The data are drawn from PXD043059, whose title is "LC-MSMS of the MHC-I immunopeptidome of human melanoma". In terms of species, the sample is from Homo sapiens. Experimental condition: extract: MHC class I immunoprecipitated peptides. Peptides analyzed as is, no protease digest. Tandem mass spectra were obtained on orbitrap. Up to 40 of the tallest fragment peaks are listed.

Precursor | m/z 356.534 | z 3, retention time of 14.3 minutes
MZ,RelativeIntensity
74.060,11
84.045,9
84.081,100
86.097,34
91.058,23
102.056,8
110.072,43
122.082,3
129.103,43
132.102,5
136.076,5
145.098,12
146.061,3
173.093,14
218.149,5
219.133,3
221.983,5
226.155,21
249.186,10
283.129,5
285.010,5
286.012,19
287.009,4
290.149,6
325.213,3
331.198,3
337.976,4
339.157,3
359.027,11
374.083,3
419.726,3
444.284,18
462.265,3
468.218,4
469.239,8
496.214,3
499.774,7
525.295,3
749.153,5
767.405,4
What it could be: {"KTAEGHPKSL": "99%"}
PTMs: none; Chemical formula: C46H78N14O15; Theoretical neutral mass: 1066.5771 Da; Intensity explained: 51%; Bond coverage: 5 of 9; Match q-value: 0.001; Protein: RNA-binding protein 34 (RBM34, P42696); Organism: Homo sapiens; Neutral mass: 1066.580 Da; Stretches of unproven order: K1-T2, E4-H6, P7-K8
Fragment ions: 132.102 (y1), 219.133 (y2), 444.284 (y4), 767.405 (y7), 419.726 (y8^2), 469.239 (b5-H2O), 74.060 (imm. T), 84.045 (imm. E-H2O), 84.081 (imm. K-NH3), 86.097 (imm. L/I), 102.056 (imm. E), 110.072 (imm. H)